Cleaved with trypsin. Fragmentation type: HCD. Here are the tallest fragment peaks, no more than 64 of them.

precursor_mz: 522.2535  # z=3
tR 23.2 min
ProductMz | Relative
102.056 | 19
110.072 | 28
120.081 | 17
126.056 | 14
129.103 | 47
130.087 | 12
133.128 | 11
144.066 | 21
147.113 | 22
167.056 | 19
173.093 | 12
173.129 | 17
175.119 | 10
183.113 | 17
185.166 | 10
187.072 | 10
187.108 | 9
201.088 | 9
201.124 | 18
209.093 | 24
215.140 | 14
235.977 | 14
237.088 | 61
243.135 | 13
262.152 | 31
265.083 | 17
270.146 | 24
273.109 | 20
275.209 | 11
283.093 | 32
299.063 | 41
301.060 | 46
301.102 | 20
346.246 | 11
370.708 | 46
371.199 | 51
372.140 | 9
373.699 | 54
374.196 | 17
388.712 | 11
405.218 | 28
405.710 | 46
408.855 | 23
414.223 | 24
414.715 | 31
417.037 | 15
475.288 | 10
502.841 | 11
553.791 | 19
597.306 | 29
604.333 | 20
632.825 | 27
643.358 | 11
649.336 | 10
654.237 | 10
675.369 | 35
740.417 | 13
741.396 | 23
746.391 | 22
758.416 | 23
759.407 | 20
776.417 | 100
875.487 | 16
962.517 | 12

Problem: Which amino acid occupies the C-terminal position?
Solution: Lysine, symbol K.

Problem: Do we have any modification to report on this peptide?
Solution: Yes, the peptide bears acetylation on the N-terminus.

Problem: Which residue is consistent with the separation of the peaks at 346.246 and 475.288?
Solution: The gap equals 129.042 and corresponds to glutamate (E), which has a residue mass of 129.043.

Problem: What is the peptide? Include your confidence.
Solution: [+42.0106]-EEASGSSVTAEEAKK
Estimated probability: 0.99
Alternative assignments: none found

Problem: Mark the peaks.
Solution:
mz,ion
102.06,imm. E
129.10,y1-H2O
130.09,y1-NH3
144.07,a1
147.11,y1
273.11,a2
275.21,y2
283.09,b2-H2O
301.10,b2
346.25,y3
372.14,b3
388.71,y7++
475.29,y4
553.79,y11++
597.31,y12++
604.33,y5
632.83,y13++
675.37,y6
776.42,y7
875.49,y8
962.52,y9

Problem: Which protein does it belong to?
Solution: X-ray repair cross-complementing protein 5 (XRCC5, P13010), residues 689 to 703.

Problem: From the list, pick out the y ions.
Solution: y1, y2, y3, y4, y5, y6, y7, y8, y9, y11, y12 and y13.

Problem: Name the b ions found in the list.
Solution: b2 and b3.

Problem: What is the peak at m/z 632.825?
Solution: For m/z 632.825, the assignment is y13++: the last 13 residues (ASGSSVTAEEAKK), charge 2+.